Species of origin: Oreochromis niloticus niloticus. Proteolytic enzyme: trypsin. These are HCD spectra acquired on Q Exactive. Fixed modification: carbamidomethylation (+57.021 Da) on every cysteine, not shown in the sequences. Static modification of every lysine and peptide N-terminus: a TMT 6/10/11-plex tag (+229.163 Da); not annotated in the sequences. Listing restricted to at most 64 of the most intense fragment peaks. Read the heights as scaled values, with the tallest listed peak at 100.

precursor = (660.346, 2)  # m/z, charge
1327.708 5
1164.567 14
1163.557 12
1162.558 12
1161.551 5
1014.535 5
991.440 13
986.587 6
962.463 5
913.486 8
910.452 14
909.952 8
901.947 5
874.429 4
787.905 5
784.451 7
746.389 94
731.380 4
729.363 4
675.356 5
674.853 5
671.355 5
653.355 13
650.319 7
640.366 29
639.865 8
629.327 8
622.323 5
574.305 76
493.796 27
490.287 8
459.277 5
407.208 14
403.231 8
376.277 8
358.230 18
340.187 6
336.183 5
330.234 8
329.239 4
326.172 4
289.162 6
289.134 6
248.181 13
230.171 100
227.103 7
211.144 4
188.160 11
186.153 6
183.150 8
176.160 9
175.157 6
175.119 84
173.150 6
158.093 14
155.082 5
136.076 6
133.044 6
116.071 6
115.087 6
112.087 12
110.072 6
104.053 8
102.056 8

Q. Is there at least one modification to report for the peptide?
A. Nope.

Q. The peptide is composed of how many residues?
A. Number of residues: 9.

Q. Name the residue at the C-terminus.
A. R, that is, arginine.

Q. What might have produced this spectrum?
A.
1. QTDPIETMR | 0.99

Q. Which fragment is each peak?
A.
102.056,imm. E
104.053,imm. M
112.087,imm. R-NH3
158.093,y1-NH3
175.119,y1
183.150,internal PI-CO
211.144,internal PI
230.171,tag ion
289.134,y2-NH3
326.172,internal DPI
330.234,a1
340.187,internal PIE
358.230,b1
407.208,y3
459.277,b2
574.305,b3
671.355,b4
729.363,y6-NH3
746.389,y6
913.486,b6
962.463,y8
1014.535,b7

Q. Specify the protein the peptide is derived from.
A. Hydroxyacylglutathione hydrolase, mitochondrial (HAGH, I3KKQ9), residues 287 to 295.

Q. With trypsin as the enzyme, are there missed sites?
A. No missed cleavages.

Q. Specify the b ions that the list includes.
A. b1, b2, b3, b4, b6 and b7.